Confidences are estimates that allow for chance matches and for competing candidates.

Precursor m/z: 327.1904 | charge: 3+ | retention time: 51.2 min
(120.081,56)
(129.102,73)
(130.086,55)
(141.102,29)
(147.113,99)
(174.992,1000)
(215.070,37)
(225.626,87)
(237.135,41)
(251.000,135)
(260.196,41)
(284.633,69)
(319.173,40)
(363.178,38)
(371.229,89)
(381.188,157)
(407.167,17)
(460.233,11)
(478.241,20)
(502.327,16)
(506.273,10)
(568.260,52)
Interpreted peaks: 129.102 = y(1)-H2O; 130.086 = y(1)-NH3; 147.113 = y(1); 237.135 = b(2); 260.196 = y(2); 363.178 = b(4)-H2O; 371.229 = y(3)-H2O; 381.188 = b(4); 460.233 = b(5)-H2O; 478.241 = b(5); 502.327 = y(4)
Best hit: VHGSPLELK (confident)
Modifications: none; Monoisotopic mass: 978.5498 Da; Precursor error: -0.5 ppm; Explained intensity: 29%; Source protein: LIM and calponin homology domains-containing protein 1 (LIMCH1, Q9UPQ0); Position in protein: 598-606; Taxon: Homo sapiens; Observed mass: 978.549 Da

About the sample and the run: Derived from Homo sapiens. The sample: strain: MDA-MB-231; material: cell lysate; extract: RNA pull-down with biotinylated antisense probe, on-bead tryptic digest. Peptides were produced with trypsin as the protease. Recorded with HCD fragmentation (instrument: Orbitrap Exploris 480).